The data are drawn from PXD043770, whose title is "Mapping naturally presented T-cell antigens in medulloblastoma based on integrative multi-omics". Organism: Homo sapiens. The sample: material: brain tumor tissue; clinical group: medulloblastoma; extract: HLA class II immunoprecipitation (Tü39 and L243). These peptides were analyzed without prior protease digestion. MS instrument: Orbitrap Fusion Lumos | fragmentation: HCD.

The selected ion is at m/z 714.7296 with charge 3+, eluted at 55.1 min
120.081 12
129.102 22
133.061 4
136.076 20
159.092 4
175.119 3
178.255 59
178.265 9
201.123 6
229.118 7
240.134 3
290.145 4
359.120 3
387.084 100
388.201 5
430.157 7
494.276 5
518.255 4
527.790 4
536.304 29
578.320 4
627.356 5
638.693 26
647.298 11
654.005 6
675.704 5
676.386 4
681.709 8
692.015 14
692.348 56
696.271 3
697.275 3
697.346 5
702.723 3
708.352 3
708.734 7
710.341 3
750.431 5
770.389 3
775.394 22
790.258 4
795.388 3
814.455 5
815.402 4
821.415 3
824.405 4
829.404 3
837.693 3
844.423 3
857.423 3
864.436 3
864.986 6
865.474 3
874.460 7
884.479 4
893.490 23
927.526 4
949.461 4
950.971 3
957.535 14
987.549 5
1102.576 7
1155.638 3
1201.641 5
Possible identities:
- VEKGTQGKIVDLVKELDRD - high
Modifications: none; Formula: C92H160N26O32; Mass error: -1.0 ppm; Intensity explained: 30%; Bond coverage: 14 of 18; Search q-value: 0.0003; Source protein: Alpha-1-antitrypsin (SERPINA1, P01009); Residues: 185-203; Order taken from the database: G7-I9, L16-D17, R18-D19
Assigned peaks: 201.123: a2; 229.118: b2; 290.145: y2; 388.201: y6++; 494.276: y8++; 518.255: y4; 578.320: b11++; 638.693: y17+++; 647.298: y5; 681.709: y18+++; 708.734: prec-H2O+++; 750.431: y13++; 775.394: y6; 814.455: y14++; 864.986: y15++; 874.460: y7; 884.479: y16-H2O++; 893.490: y16++; 957.535: y17++; 987.549: y8; 1102.576: y9; 1155.638: b11; 1201.641: y10